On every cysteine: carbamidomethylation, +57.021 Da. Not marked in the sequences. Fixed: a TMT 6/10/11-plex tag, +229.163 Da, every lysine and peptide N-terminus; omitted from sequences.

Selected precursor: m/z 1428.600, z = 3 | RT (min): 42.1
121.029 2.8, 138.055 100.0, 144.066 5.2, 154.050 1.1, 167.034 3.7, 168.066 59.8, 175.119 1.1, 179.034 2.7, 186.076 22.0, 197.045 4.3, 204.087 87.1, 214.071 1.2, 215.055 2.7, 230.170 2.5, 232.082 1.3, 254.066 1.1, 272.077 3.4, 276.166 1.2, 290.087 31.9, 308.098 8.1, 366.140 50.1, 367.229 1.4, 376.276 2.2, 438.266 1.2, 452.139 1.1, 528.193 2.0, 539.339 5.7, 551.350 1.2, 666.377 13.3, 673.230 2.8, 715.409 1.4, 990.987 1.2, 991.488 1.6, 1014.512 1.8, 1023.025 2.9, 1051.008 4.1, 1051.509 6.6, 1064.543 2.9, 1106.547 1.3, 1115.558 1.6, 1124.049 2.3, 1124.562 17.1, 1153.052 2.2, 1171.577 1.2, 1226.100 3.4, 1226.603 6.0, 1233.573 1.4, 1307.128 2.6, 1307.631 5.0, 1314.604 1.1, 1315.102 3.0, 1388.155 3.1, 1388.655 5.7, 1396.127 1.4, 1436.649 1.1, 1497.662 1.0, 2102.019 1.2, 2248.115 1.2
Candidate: no peptide assigned
Observed mass: 4282.778 Da

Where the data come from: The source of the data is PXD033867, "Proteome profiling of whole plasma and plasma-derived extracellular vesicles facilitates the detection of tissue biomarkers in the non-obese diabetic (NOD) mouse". Origin (species): Mus musculus. Plasma from pre-diabetic NOD mice (a type 1 diabetes model) was profiled as whole depleted plasma and as plasma-derived extracellular vesicle fractions. The aim was to test whether parallel analysis increases proteome depth and helps find tissue-enriched proteins. Conditions of this sample: strain: NOD; fraction: HiRIEF fraction 01. The peptides come from proteins digested with trypsin. The peptide ions were fragmented by HCD; the mass spectrometer was Q Exactive HF.